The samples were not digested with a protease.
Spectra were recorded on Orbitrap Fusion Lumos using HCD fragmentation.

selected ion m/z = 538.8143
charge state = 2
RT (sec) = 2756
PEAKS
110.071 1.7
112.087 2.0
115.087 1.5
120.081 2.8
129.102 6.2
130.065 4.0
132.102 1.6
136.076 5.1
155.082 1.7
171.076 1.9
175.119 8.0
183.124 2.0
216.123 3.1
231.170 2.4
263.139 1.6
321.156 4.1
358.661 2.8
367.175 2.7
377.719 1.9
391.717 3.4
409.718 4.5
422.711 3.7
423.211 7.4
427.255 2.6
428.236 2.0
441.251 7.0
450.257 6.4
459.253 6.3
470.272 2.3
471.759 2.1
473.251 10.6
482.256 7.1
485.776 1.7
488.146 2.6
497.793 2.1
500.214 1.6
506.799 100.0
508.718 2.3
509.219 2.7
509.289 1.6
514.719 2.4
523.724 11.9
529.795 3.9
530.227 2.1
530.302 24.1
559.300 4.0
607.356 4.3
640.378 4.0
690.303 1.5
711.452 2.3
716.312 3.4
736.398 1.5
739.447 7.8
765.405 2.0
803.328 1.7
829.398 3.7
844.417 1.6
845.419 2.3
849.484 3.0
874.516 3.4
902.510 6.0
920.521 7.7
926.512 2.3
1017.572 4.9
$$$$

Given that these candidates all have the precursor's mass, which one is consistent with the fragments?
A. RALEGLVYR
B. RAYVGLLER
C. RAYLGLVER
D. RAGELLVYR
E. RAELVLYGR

Answer: A (RALEGLVYR).

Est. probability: 99%
Peak assignments:
- y1, 175.119
- y5, 607.356
- y6, 736.398
- y7, 849.484
- y8, 920.521
- b4, 470.272
- b6, 640.378
- b7, 739.447
- b8, 902.510
- y2-NH3, 321.156
- b5-H2O, 509.289
- a7, 711.452
- a8, 874.516
- parent-NH3++, 530.302
- imm. R-NH3, 112.087
- imm. Y, 136.076